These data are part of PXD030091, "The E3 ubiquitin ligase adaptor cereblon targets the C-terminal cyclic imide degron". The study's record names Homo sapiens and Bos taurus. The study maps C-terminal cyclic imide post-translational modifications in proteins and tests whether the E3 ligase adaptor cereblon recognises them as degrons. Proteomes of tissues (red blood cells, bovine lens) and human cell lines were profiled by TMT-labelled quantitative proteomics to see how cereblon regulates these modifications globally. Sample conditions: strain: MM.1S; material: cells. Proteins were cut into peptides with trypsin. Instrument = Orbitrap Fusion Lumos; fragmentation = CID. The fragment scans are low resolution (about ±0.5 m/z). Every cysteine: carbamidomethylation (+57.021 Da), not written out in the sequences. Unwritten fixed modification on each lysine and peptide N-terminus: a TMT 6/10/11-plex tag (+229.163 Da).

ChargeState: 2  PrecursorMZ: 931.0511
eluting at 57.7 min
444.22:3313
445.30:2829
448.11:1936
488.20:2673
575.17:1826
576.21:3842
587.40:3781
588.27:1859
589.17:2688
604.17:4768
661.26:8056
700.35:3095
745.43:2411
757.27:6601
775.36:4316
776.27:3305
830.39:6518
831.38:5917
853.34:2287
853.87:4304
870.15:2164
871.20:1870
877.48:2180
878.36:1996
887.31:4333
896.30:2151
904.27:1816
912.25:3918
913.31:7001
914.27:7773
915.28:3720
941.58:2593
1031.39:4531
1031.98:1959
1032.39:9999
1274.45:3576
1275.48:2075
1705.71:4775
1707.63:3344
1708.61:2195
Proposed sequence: KAEEDAALQAK (90%)
Modifications: only the fixed ones
Formula: C73[13C]12H144N17[15N]3O25
Theoretical neutral mass: 1860.0925 Da
Precursor error: -2.6 ppm
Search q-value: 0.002
Precursor neutral mass: 1860.088 Da
Order not fixed by the main ion series: A2-D5, A6-L8, Q9-K11
Fragment matches:
y3+: 575.17
b1+: 587.40
b1+ M+1: 588.27
y6+: 830.39
b5+: 1031.39
y10+: 1274.45
y10+ M+1: 1275.48